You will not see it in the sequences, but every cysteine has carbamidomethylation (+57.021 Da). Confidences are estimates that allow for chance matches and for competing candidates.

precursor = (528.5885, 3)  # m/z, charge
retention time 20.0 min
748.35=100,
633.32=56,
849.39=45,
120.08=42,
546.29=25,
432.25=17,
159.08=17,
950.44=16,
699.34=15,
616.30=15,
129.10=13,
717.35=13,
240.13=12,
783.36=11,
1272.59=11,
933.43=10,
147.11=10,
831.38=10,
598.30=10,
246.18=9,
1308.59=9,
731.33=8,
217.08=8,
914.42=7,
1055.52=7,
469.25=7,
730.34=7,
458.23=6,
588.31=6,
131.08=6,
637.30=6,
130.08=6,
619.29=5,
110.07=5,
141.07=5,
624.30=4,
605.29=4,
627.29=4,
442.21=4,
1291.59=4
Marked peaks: 120.08 = imm. F, 129.10 = y(1)-H2O, 131.08 = a(2), 141.07 = b(2)-H2O, 147.11 = y(1), 159.08 = b(2), 217.08 = TD internal, 240.13 = b(3)-H2O, 246.18 = y(2), 432.25 = y(4), 469.25 = b(6)-H2O, 546.29 = y(5), 616.30 = b(7)-H2O, 619.29 = y(12)-H2O++, 633.32 = y(6), 717.35 = b(8)-H2O, 730.34 = y(7)-H2O, 731.33 = y(7)-NH3, 748.35 = y(7), 831.38 = y(8)-H2O, 849.39 = y(8), 933.43 = b(10)-H2O, 950.44 = y(9), 1308.59 = y(13)-H2O
Call: GTVATGFTTDSNGEVK - very strong
Mods: none
Molecular formula: C66H106N18O27
Calculated mass: 1582.7475 Da
Precursor mass error: -2.4 ppm
Intensity explained: 81%
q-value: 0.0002
Taxon: Cucumis melo
Observed mass: 1582.744 Da
Residues whose order the peaks leave open: G1-T2, V3-F7, G13-E14

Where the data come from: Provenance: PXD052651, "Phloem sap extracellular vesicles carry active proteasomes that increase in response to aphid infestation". Taxon: Cucumis melo var. momordica. The study characterises the proteome of extracellular vesicles isolated from melon phloem sap and asks how it changes in response to aphid infestation. Vesicle samples from aphid-infested and non-infested plants were analysed; each run holds two pooled samples, with two runs per condition. Experimental condition: material: phloem sap extracellular vesicles. Enzyme used for proteolysis: trypsin. Measured on TripleTOF 5600.